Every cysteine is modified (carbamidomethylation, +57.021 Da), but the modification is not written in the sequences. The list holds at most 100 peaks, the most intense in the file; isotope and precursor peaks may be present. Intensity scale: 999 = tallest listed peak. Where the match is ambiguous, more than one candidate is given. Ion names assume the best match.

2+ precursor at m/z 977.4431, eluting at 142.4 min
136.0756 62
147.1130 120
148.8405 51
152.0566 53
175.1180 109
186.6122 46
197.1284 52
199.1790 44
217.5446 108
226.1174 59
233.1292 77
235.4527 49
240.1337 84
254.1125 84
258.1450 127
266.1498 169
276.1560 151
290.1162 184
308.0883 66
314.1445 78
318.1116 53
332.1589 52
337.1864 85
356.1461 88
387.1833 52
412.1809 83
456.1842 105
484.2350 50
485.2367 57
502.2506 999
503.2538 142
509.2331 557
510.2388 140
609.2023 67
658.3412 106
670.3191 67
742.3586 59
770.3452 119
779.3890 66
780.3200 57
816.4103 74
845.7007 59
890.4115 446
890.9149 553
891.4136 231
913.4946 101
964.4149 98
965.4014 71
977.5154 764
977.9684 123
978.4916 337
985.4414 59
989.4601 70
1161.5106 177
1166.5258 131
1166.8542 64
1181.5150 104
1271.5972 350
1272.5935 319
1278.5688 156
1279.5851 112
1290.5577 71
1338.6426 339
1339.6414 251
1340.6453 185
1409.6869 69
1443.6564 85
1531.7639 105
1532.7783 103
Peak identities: 502.2506 (y4), 509.2331 (internal-PPAAGD), 890.9149 (y18^2+ isotope), 890.4115 (y18^2+), 1271.5972 (y12), 1272.5935 (y12 isotope), 891.4136 (y18^2+ 2nd isotope), 266.1498 (internal-PPA), 276.1560 (y2), 503.2538 (y4 isotope), 510.2388 (internal-PPAAGD isotope), 258.1450 (y2-18), 147.1130 (y1), 658.3412 (y6), 356.1461 (internal-PEE), 337.1864 (internal-PPAA), 254.1125 (b3-18), 240.1337 (internal-PAA), 412.1809 (internal-PAAGD), 816.4103 (y8), 387.1833 (y3-18)
Ranked matches:
#1 SSPPAAGDPWGDSAGVPEEK (0.90)
PTMs: none; Calculated monoisotopic mass: 1952.8752 Da; Precursor mass error: -1.8 ppm; Explained intensity: 48%; From protein: Uncharacterized protein isoform X1 (epn1b, A0AC58HZ89); Taxon: Danio rerio; Precursor neutral mass: 1952.872 Da; Order not fixed by the main ion series: P3-D8, P9-D12, S13-A14, G15-V16, P17-E18

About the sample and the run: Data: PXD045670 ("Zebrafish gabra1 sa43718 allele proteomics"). Sampled organism(s): Danio rerio. Protease: trypsin. Instrument used: Q Exactive.